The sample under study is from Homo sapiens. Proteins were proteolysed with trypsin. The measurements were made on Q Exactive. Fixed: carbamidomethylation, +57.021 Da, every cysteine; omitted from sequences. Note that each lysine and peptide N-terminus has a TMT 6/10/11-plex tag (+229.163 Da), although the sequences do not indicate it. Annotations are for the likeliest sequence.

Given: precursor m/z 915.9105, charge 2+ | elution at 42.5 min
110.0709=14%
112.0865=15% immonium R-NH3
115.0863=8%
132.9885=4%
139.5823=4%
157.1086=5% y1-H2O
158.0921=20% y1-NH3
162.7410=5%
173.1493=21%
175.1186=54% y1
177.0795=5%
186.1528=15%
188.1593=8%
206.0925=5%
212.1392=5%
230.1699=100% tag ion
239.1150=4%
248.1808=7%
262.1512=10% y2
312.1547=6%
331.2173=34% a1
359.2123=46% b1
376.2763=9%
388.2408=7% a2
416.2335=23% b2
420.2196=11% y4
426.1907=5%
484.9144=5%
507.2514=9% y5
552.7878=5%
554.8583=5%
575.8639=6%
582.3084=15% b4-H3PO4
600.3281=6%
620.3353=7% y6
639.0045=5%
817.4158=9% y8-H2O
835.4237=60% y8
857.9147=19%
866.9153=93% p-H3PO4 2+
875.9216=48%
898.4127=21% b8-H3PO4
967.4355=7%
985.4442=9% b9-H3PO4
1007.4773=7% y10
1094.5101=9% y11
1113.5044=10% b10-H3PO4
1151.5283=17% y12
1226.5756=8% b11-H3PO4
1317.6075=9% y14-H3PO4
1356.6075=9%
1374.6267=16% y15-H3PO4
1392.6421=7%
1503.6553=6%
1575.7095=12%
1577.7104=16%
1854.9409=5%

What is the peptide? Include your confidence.
EGPS(ph)GSGDSQLSASSR [98%]

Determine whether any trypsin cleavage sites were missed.
The peptide contains none.